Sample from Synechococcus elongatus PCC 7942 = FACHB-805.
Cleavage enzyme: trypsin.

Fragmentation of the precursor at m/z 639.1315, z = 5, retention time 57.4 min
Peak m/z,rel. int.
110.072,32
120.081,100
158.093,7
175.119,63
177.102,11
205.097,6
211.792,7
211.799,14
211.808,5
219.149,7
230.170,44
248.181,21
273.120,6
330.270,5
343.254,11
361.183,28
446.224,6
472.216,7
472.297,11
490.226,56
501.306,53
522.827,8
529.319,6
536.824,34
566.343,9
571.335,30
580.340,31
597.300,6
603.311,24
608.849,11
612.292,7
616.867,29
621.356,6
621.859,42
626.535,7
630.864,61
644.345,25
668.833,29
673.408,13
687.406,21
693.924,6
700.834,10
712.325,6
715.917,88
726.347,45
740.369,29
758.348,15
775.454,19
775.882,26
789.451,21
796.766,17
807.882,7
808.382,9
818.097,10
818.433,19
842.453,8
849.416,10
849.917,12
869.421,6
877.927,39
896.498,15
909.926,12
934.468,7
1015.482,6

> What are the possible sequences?
1. [TMT6plex]-LEGDK[TMT6plex]ASTLGFVDLM[Oxidation]REDHIEADR (confident, 99%)

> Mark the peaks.
110.072 immonium H, 120.081 immonium F, 158.093 y1-NH3, 175.119 y1, 177.102 int(GF-CO), 205.097 int(GF), 230.170 whole tag, 273.120 y2-NH3, 343.254 b1, 361.183 y3, 472.216 y4-H2O, 472.297 b2, 490.226 y4, 501.306 b5^2, 529.319 b3, 536.824 b6^2, 571.335 b7-H2O^2, 580.340 b7^2, 603.311 y5, 621.859 b8-H2O^2, 630.864 b8^2, 644.345 b4, 668.833 y11-CH4SO^2, 687.406 b9^2, 700.834 y11^2, 715.917 b10^2, 726.347 y12-CH4SO^2, 740.369 y6, 758.348 y12^2, 775.882 y13-CH4SO^2, 789.451 b11^2, 807.882 y13^2, 808.382 y13^2 iso1, 818.097 b18^3, 818.433 b18^3 iso1, 877.927 y15-CH4SO^2, 896.498 b13^2, 909.926 y15^2

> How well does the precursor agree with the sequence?
We calculate m/z 639.1340, so the error is -3.9 ppm.

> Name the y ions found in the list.
y1, y3, y4, y5, y6, y11, y12, y13 and y15.

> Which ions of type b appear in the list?
b1, b2, b3, b4, b5, b6, b7, b8, b9, b10, b11, b13 and b18.